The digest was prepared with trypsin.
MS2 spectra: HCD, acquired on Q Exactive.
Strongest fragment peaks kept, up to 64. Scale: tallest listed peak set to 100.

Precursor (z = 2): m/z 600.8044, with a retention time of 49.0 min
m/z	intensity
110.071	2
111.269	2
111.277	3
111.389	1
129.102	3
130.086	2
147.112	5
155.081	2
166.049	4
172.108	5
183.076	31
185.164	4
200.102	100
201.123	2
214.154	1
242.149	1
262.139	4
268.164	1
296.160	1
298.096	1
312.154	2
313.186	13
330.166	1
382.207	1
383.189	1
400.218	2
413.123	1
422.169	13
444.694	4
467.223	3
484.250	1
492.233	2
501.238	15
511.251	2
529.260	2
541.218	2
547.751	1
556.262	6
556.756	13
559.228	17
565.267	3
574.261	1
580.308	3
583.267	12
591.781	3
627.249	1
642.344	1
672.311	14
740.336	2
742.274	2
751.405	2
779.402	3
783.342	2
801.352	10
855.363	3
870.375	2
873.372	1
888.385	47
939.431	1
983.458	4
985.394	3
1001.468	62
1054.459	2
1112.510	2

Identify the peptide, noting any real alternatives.
#1 AKLSELHC(+57.02)DK (prob. 99%)

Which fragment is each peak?
147.112  y1
262.139  y2
422.169  y3
559.228  y4
672.311  y5
801.352  y6
888.385  y7
444.694  y7 2+
1001.468  y8
501.238  y8 2+
129.102  y1-H2O
130.086  y1-NH3
541.218  y4-H2O
783.342  y6-H2O
870.375  y7-H2O
983.458  y8-H2O
492.233  y8-H2O 2+
201.123  int LS
298.096  int HC(+57.02)
312.154  int LSE-H2O
330.166  int LSE
413.123  int HC(+57.02)D
467.223  int SELH
110.071  H immonium

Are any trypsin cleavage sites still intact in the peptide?
The enzyme failed to cut after K2, giving a count of 1.

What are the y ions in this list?
y1, y2, y3, y4, y5, y6, y7 and y8.

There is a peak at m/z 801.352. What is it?
The ion y6 accounts for m/z 801.352: the last 6 residues (ELHCDK), charge 1+.

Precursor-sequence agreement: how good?
The theoretical value, m/z 600.8057, yields a relative error of -2.2 ppm.